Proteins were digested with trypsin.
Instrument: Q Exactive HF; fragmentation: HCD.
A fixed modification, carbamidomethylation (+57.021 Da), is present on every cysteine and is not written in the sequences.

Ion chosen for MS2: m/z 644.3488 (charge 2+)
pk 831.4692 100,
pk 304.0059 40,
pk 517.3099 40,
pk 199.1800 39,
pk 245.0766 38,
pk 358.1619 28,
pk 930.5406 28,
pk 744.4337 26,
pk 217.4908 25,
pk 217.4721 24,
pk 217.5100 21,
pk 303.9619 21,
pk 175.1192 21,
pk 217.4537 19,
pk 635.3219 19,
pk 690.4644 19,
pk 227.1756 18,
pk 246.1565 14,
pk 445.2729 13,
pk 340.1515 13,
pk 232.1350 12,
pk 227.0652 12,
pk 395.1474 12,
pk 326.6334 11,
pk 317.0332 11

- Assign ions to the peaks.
  175.12 = y1 | 246.16 = y2 | 517.31 = y5 | 744.43 = y7 | 831.47 = y8 | 930.54 = y9 | 245.08 = b2 | 358.16 = b3 | 227.07 = b2-H2O | 340.15 = b3-H2O

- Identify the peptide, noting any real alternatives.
  1) EDLVSNLGTIAR (confidence 99%)

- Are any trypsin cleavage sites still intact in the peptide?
  The peptide contains none.

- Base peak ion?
  Identity of m/z 831.4692: y8 - the last 8 residues (SNLGTIAR), charge 1+.